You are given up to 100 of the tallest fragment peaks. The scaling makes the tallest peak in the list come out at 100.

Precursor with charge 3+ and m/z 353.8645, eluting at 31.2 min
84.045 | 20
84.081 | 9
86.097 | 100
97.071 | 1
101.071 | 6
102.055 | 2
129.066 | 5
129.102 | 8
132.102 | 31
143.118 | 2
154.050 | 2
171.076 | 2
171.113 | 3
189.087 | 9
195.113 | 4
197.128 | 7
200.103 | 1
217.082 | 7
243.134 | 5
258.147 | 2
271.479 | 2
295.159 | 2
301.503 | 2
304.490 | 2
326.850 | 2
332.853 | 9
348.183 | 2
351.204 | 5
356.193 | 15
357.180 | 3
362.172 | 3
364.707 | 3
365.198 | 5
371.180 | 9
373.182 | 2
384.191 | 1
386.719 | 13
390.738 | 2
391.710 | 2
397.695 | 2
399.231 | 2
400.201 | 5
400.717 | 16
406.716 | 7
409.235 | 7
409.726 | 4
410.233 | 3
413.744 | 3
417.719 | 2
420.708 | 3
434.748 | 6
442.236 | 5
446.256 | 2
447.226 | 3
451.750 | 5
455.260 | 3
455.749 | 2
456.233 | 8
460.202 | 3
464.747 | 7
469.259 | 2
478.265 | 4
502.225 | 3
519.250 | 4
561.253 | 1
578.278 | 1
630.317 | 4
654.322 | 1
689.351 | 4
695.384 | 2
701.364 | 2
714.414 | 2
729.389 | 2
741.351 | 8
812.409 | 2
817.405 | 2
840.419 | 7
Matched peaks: 84.045 [E-H2O immonium], 84.081 [K-NH3 immonium], 86.097 [L/I immonium], 101.071 [Q immonium], 102.055 [E immonium], 132.102 [y1], 143.118 [int(VA-CO)], 171.113 [int(VA)], 189.087 [a2], 200.103 [int(AQ)], 217.082 [b2], 243.134 [y2-NH3], 258.147 [int(EK)], 356.193 [b6-H2O++], 365.198 [b6++], 373.182 [b3], 391.710 [b7-H2O++], 400.717 [b7++], 413.744 [y7-NH3++], 456.233 [b8-NH3++], 464.747 [b8++], 478.265 [y8-NH3++], 502.225 [b4], 630.317 [b5], 729.389 [b6]
Hits:
  SEREKVAQL | 99%
PTMs: none
Theoretical neutral mass: 1058.5720 Da
Intensity explained: 59%
Bond coverage: 7 of 8
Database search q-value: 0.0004
Species: Homo sapiens
Observed mass: 1058.572 Da
Residues whose order the peaks leave open: S1-E2

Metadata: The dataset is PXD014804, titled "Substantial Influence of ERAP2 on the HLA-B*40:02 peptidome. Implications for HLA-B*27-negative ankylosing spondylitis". The sample was taken from Homo sapiens. HLA class I peptides immunopurified from 1x10^9 cells with W6/32 antibody, eluted with 1% TFA, 5 kDa filtered; Reprosil C18-Aqua capillary column, 180 min 7-40% acetonitrile gradient, Q Exactive Plus data-dependent MS/MS. Sample details: strain: HMy2.C1R transfected with HLA-B*40:02; material: B lymphoblastoid cells; extract: HLA class I-bound peptides (W6/32 immunoaffinity, acid elution). No protease was used to prepare these peptides. The spectra were recorded with HCD fragmentation.